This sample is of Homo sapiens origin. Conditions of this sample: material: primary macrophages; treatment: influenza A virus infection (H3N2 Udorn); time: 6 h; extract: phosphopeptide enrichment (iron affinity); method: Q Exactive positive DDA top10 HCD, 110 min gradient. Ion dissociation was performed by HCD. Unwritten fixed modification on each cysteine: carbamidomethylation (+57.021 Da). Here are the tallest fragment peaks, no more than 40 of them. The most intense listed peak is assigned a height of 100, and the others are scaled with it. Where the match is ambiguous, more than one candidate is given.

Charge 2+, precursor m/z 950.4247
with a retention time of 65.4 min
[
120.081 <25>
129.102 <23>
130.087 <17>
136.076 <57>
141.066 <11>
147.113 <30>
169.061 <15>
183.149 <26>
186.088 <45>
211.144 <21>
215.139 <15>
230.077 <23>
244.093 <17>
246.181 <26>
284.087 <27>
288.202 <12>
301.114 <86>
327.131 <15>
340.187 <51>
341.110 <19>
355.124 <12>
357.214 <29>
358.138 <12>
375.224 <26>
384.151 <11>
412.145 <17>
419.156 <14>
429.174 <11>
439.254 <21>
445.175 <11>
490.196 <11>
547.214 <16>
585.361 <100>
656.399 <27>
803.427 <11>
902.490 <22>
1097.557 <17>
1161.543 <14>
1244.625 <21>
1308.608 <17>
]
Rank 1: ANDAGYFNDEM(ox)APIEVK
Est. probability: 99%
Chemical formula: C82H122N20O30S | Theoretical neutral mass: 1898.8356 Da | Share of listed intensity explained: 83% | Bonds covered: 11 of 16 | From protein: 3-ketoacyl-CoA thiolase, mitochondrial (ACAA2, P42765) | Position in protein: 193-209 | Protein's organism: Homo sapiens | Neutral mass: 1898.835 Da | Residues the ladder does not order: A1-N2, A4-G5, N8-E10, P13-I14
Labelled peaks: 147.113 = y1, 246.181 = y2, 375.224 = y3, 585.361 = y5, 656.399 = y6, 803.427 = y7, 1161.543 = y10, 1308.608 = y11, 186.088 = b2, 301.114 = b3, 429.174 = b5, 129.102 = y1-H2O, 130.087 = y1-NH3, 357.214 = y3-H2O, 1244.625 = y11-CH4SO, 169.061 = b2-NH3, 284.087 = b3-NH3, 355.124 = b4-NH3, 412.145 = b5-NH3, 183.149 = int(PI-CO), 211.144 = int(PI), 230.077 = int(ND), 244.093 = int(DAG), 340.187 = int(PIE), 358.138 = int(NDAG), 439.254 = int(PIEV), 445.175 = int(EM(ox)AP), 120.081 = immonium F, 136.076 = immonium Y